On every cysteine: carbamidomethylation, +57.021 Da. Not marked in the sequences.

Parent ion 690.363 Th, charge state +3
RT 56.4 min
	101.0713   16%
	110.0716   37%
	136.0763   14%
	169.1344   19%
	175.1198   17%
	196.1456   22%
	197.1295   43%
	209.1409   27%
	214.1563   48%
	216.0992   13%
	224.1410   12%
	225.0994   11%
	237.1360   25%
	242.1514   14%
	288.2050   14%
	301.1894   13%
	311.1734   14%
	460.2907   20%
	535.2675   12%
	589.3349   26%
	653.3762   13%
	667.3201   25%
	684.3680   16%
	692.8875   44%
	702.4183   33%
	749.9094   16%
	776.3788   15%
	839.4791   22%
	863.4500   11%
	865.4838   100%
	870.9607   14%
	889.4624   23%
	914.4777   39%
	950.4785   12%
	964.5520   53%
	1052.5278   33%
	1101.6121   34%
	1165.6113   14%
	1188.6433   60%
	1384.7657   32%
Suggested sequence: QLSGGQNPVSHVYLEVVSR
Estimated confidence: 99%
Intensity explained: 82%
Cleavages seen: 12 of 18
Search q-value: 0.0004
From protein: Complement C5 (C5, A0A6J2EZS2)
Residues: 91-109
Taxon: Zalophus californianus
Measured neutral mass: 2068.067 Da
Fragment annotation:
ion	m/z
y7	865.4838
y10	1188.6433
y8	964.5520
a2	214.1563
y12++	692.8875
internal PV	197.1295
y17++	914.4777
imm(H)	110.0716
y9	1101.6121
y6	702.4183
y12	1384.7657
internal HV-CO	209.1409
y5	589.3349
b7-H2O	667.3201
internal HV	237.1360
y4	460.2907
internal PV-CO	169.1344
y1	175.1198
y13++	749.9094
a1	101.0713
prec-H2O+++	684.3680
imm(Y)	136.0763
y16++	870.9607
b2	242.1514
b3-H2O	311.1734
a3	301.1894
b10-H2O	950.4785
b2-H2O	224.1410
internal SH	225.0994
b9-H2O	863.4500

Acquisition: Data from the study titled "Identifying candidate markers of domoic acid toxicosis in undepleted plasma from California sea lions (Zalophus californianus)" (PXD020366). Organism(s): Zalophus californianus. Re-analysis of undepleted plasma from California sea lions with or without chronic domoic acid toxicosis, to find candidate protein markers of the disease. 31 plasma samples (14 with toxicosis, 17 without) were analysed in randomized order by label-free shotgun proteomics, with a pooled sample as technical replicate. Sample conditions: material: plasma, undepleted. The peptides come from proteins digested with trypsin. Spectra were acquired on Orbitrap Fusion Lumos.